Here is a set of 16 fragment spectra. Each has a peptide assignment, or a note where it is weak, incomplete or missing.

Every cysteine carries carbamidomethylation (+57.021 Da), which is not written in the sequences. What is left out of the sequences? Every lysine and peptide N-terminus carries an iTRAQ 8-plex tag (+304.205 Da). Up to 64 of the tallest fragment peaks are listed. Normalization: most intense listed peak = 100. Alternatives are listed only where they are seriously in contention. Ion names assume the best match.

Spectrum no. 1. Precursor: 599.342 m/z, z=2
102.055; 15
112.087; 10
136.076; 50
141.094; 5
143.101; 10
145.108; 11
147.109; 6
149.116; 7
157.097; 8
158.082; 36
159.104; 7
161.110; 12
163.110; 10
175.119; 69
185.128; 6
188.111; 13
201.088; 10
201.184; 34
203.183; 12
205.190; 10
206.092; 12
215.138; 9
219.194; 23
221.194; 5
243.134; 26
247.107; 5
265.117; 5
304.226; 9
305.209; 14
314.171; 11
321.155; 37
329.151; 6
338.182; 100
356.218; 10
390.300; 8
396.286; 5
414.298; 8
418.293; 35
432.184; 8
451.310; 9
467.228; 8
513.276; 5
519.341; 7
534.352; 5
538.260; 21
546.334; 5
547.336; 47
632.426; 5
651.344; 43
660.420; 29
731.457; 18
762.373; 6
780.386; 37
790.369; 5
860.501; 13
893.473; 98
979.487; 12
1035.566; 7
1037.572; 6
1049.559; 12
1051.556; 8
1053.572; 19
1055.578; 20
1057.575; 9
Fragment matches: none
Putative peptide: no confident match

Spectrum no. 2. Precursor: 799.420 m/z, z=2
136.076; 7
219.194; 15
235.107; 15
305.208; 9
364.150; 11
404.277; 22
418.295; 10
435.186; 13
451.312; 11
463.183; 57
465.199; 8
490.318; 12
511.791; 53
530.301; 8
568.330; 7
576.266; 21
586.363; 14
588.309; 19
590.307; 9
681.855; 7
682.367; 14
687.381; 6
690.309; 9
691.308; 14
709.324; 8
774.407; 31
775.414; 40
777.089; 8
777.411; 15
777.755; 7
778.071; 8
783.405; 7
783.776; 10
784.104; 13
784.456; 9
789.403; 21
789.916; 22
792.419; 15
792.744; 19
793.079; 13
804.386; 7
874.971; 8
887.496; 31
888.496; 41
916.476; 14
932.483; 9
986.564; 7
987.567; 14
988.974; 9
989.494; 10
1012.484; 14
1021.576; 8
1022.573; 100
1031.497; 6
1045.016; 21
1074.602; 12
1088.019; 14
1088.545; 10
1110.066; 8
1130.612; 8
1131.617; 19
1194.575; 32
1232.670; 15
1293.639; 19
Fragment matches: 586.363 y(5), 916.476 y(8), 1031.497 y(9), 1194.575 y(10), 404.277 b(1), 682.367 b(3), 783.405 b(4), 1012.484 b(6), 136.076 Y immonium, 305.208 cleaved tag
Putative peptide: VYDTNDLQLGR - 65%; or none of these - 35%

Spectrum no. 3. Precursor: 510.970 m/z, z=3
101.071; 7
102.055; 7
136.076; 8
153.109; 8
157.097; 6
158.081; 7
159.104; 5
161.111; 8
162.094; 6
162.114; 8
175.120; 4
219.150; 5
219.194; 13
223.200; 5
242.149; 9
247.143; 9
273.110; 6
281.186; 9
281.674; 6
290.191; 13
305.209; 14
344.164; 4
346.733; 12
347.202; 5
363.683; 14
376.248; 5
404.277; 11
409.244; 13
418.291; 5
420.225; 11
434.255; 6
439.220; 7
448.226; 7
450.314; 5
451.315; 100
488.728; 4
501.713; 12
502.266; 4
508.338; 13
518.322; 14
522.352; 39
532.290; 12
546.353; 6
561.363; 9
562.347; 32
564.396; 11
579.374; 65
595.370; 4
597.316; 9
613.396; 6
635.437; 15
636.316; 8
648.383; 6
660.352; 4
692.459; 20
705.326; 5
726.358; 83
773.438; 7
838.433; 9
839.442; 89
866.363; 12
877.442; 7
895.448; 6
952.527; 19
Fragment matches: 451.315 y(1), 579.374 y(2), 290.191 y(2)^2, 692.459 y(3), 346.733 y(3)^2, 434.255 b(1), 597.316 b(2), 726.358 b(3), 839.442 b(4), 952.527 b(5), 561.363 y(2)-H2O, 562.347 y(2)-NH3, 281.674 y(2)-NH3^2, 242.149 internal-LQ, 101.071 Q immonium, 102.055 E immonium, 136.076 Y immonium, 305.209 cleaved tag
Putative peptide: EYELLQK - 85%; or none of these - 15%
Explained intensity: 57%; Species: Phaeodactylum tricornutum; Residues the ladder does not order: none

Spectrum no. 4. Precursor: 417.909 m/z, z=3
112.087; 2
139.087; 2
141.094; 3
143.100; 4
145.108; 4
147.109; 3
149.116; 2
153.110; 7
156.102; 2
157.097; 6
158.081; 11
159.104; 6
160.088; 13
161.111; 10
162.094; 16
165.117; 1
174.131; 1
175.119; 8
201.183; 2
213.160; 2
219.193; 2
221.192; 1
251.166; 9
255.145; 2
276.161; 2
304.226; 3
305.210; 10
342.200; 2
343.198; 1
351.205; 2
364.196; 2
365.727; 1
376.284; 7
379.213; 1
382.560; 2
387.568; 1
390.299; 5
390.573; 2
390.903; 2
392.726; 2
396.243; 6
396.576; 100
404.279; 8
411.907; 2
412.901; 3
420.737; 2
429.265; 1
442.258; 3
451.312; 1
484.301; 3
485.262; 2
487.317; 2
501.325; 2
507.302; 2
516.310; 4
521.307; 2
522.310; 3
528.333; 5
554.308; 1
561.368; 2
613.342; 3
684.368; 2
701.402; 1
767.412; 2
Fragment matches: 175.119 y(1), 501.325 y(4), 251.166 y(4)^2, 701.402 y(6), 351.205 y(6)^2, 404.279 b(1), 484.301 y(4)-NH3, 613.342 y(5)-NH3, 342.200 y(6)-H2O^2, 487.317 b(2)-CH4SO, 376.284 a(1), 396.576 precursor-CH4SO^3, 411.907 precursor-H2O^3, 112.087 R-NH3 immonium, 305.210 cleaved tag
Putative peptide: VM(ox)AEGLRR - 55%; or none of these - 45%

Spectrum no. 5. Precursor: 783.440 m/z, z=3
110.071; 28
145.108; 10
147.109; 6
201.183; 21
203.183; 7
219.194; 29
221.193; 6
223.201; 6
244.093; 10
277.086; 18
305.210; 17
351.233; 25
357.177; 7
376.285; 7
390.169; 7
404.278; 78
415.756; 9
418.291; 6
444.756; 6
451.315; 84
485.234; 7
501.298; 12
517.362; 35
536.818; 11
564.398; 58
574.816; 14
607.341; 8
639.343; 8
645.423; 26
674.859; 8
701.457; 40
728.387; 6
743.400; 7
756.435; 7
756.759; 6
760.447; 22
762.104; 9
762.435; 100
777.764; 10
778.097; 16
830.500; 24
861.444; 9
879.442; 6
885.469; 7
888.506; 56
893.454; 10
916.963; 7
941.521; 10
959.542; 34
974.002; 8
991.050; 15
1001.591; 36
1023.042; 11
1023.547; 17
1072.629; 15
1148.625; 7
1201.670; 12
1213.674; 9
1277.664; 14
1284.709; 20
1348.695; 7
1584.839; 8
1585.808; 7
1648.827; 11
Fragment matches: none
Putative peptide: no peptide assigned

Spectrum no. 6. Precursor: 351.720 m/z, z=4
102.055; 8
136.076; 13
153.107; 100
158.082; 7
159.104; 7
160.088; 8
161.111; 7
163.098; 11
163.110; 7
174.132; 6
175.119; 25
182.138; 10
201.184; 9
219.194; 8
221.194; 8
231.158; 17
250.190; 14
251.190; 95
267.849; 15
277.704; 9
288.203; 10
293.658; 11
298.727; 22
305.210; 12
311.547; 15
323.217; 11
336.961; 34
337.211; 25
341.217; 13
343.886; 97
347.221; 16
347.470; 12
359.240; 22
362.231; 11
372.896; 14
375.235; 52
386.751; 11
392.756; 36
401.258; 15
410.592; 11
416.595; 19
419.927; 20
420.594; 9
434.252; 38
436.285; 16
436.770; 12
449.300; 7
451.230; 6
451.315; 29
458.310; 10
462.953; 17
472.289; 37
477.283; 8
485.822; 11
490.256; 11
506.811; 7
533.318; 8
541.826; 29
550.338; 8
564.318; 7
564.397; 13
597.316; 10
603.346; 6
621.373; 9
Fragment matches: 175.119 y(1), 288.203 y(2), 375.235 y(3), 490.256 y(4), 603.346 y(5), 436.770 y(7)^2, 472.289 y(8)^2, 231.158 b(1)^2, 323.217 b(3)^2, 267.849 b(4)^3, 343.886 b(6)^3, 372.896 b(7)^3, 410.592 b(8)^3, 293.658 y(5)-NH3^2, 392.756 b(4)-NH3^2, 449.300 b(5)-NH3^2, 506.811 b(6)-NH3^2, 550.338 b(7)-NH3^2, 347.221 precursor-H2O^4, 347.470 precursor-NH3^4, 305.210 cleaved tag
Putative peptide: RALRLDSIR - 65%; or none of these - 35%

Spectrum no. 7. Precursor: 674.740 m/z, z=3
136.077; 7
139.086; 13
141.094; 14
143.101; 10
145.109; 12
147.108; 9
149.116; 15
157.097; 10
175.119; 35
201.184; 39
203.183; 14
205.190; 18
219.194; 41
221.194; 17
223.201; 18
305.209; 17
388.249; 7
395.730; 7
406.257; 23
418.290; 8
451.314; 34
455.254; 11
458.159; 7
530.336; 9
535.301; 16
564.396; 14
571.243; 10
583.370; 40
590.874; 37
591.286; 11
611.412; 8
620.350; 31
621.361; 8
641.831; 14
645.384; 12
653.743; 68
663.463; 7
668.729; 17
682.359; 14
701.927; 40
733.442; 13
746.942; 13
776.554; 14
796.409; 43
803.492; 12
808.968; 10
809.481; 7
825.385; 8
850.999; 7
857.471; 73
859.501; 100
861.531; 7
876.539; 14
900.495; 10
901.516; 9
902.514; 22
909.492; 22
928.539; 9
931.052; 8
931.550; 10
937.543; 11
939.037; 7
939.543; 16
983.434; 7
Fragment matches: 175.119 y(1), 530.336 y(4), 857.471 y(7), 645.384 y(8)^2, 701.927 y(9)^2, 808.968 y(11)^2, 406.257 b(1), 620.350 b(3), 733.442 b(4), 583.370 b(5)^2, 746.942 b(8)^2, 803.492 b(9)^2, 668.729 precursor-H2O^3, 305.209 cleaved tag
Putative peptide: TVDLKPTEILER - 90%
Explained intensity: 29%; Species: Phaeodactylum tricornutum; Residues the ladder does not order: V2-D3, P6-E8, L10-E11

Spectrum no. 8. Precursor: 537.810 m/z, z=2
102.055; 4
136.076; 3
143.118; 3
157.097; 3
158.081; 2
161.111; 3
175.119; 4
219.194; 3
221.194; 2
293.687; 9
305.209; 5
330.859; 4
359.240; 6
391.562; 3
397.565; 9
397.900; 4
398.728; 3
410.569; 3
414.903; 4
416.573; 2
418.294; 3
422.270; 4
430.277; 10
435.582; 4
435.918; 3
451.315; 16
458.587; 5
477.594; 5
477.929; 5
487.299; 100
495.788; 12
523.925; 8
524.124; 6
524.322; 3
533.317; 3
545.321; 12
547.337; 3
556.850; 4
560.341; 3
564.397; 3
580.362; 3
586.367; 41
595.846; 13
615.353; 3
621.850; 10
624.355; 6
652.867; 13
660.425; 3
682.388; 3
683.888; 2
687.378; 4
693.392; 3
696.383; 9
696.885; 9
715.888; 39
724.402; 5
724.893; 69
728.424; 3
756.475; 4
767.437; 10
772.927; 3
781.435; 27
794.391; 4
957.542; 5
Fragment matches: none
Putative peptide: unknown

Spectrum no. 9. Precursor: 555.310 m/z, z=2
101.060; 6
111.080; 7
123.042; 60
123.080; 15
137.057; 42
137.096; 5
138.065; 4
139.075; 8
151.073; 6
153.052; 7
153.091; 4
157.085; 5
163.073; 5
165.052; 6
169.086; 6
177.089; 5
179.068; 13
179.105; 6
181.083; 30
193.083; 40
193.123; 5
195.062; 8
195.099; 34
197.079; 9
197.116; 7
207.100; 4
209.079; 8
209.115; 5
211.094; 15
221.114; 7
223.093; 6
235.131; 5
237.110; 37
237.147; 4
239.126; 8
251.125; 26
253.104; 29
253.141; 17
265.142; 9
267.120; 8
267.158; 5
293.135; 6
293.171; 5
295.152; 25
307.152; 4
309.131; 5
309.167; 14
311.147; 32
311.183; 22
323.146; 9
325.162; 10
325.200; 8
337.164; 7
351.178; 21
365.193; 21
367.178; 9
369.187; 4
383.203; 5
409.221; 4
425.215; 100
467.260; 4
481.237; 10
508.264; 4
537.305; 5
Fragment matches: none
Putative peptide: unknown

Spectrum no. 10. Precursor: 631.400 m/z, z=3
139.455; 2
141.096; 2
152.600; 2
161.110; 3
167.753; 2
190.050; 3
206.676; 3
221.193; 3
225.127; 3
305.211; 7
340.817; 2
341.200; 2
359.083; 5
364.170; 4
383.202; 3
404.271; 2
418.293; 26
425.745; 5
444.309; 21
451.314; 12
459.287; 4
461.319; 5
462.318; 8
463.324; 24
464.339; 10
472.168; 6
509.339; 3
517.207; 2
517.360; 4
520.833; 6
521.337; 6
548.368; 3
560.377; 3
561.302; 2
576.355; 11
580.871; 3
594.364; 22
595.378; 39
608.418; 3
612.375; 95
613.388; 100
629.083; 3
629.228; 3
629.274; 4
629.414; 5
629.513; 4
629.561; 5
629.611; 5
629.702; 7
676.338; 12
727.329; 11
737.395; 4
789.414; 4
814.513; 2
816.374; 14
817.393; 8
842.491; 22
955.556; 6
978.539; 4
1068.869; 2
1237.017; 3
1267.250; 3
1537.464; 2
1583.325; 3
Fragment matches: none
Putative peptide: unidentified

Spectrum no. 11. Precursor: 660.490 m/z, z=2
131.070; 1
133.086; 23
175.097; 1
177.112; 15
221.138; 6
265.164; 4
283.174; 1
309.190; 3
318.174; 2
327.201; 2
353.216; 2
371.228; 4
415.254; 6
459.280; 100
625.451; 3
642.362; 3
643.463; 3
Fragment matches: none
Putative peptide: none found

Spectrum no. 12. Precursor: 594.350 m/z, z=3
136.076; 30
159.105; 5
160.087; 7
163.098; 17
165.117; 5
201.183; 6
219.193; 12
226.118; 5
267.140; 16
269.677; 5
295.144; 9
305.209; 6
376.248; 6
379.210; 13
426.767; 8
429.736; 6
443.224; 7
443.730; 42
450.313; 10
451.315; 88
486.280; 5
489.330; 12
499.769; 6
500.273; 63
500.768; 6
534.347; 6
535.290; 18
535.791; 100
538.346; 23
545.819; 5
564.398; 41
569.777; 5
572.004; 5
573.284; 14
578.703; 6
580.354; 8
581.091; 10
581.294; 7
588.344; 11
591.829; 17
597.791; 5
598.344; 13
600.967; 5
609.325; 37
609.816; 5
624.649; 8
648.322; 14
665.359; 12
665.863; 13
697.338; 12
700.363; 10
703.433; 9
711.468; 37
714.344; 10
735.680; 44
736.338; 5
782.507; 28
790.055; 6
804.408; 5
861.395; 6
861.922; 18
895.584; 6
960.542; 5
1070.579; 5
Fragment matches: 451.315 y(1), 564.398 y(2), 711.468 y(3), 782.507 y(4), 895.584 y(5), 379.210 b(4)^2, 443.730 b(5)^2, 500.273 b(6)^2, 1070.579 b(7), 535.791 b(7)^2, 609.325 b(8)^2, 665.863 b(9)^2, 588.344 precursor-H2O^3, 305.209 cleaved tag
Putative peptide: TVHDELAFIK - 85%; or none of these - 15%
Explained intensity: 50%; Species: Phaeodactylum tricornutum; Residues the ladder does not order: T1-D4

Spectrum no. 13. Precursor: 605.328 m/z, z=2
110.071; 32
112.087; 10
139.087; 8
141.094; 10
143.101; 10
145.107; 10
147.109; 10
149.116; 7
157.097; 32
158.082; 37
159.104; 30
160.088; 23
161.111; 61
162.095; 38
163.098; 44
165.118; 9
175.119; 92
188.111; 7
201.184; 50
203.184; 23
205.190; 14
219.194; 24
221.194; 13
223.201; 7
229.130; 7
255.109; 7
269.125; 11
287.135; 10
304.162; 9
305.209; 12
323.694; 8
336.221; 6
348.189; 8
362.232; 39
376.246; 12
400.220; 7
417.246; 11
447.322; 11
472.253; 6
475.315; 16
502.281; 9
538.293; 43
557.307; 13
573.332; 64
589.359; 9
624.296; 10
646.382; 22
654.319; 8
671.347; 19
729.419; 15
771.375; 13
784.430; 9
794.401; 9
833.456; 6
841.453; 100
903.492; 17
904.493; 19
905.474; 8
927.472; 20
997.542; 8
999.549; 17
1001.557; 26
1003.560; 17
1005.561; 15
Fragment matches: 175.119 y(1), 304.162 y(2), 417.246 y(3), 362.232 b(1), 475.315 b(2), 589.359 b(3), 646.382 b(4), 287.135 y(2)-NH3, 400.220 y(3)-NH3, 557.307 y(5)-CH4SO, 671.347 y(6)-CH4SO, 784.430 y(7)-CH4SO, 729.419 b(5)-CH4SO, 447.322 a(2), 573.332 precursor-CH4SO^2, 112.087 R-NH3 immonium
Putative peptide: GINGM(ox)LER - 95%
Explained intensity: 28%; Species: Phaeodactylum tricornutum; Residues the ladder does not order: none

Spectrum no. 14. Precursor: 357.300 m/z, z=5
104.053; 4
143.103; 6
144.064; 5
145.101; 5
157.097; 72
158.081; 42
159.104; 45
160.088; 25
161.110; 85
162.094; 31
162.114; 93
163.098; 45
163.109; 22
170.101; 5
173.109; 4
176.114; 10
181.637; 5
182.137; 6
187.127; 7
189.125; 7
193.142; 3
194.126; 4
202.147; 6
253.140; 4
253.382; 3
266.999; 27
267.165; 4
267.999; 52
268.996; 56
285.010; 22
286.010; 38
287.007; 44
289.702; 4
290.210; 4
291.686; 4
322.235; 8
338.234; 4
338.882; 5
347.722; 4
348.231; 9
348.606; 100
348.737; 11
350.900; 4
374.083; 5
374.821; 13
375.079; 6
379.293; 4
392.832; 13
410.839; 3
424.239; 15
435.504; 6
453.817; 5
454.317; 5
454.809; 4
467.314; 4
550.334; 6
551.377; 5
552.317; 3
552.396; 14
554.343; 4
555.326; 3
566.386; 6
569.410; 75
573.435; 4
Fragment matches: none
Putative peptide: unidentified

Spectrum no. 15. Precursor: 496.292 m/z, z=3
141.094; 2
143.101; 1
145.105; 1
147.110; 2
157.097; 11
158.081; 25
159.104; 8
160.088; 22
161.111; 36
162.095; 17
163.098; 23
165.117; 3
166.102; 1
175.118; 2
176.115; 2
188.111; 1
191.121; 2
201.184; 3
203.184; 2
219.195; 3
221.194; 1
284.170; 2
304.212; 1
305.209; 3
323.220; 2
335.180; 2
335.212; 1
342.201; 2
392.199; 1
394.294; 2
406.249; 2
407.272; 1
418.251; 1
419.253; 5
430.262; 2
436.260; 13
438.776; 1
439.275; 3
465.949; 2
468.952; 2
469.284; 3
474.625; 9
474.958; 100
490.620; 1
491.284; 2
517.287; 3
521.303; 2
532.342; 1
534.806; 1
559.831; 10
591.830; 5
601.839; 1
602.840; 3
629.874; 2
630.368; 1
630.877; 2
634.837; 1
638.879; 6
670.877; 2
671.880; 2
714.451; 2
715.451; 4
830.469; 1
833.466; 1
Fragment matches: 175.118 y(1), 304.212 y(2)^2, 534.806 y(7)^2, 419.253 b(1), 532.342 b(2), 474.958 precursor-CH4SO^3, 490.620 precursor-NH3^3, 305.209 cleaved tag
Putative peptide: NLSGGM(ox)KR - 65%; or none of these - 35%

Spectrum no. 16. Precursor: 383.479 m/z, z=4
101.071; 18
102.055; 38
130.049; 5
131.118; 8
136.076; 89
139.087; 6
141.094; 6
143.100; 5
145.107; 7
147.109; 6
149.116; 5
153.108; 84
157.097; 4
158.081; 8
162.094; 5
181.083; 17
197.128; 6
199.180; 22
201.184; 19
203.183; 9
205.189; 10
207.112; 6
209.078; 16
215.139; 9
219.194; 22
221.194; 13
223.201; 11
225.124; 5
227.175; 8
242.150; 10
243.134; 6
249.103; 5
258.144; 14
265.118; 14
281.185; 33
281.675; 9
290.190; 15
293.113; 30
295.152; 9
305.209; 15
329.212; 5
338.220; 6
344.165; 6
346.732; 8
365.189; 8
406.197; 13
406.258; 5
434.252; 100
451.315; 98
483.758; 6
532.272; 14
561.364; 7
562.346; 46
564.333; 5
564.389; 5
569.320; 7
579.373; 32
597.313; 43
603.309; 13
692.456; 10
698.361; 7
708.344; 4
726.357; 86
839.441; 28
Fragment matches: 451.315 y(1), 579.373 y(2), 290.190 y(2)^2, 692.456 y(3), 346.732 y(3)^2, 434.252 b(1), 597.313 b(2), 726.357 b(3), 839.441 b(4), 561.364 y(2)-H2O, 562.346 y(2)-NH3, 281.675 y(2)-NH3^2, 338.220 y(3)-NH3^2, 708.344 b(3)-H2O, 406.258 a(1), 569.320 a(2), 698.361 a(3), 199.180 internal-LL-CO, 215.139 internal-EL-CO, 225.124 internal-EL-H2O, 227.175 internal-LL, 242.150 internal-LQ, 243.134 internal-EL, 265.118 internal-YE-CO, 293.113 internal-YE, 406.197 internal-YEL, 101.071 Q immonium, 102.055 E immonium, 136.076 Y immonium, 305.209 cleaved tag
Putative peptide: EYELLQK - 90%
Explained intensity: 66%; Species: Phaeodactylum tricornutum; Residues the ladder does not order: none

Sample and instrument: The sample derives from Phaeodactylum tricornutum. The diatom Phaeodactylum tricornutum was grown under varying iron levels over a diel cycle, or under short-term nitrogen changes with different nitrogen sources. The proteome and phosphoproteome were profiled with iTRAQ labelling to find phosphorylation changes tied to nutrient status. The digest was prepared with trypsin. Acquired on LTQ Orbitrap Velos.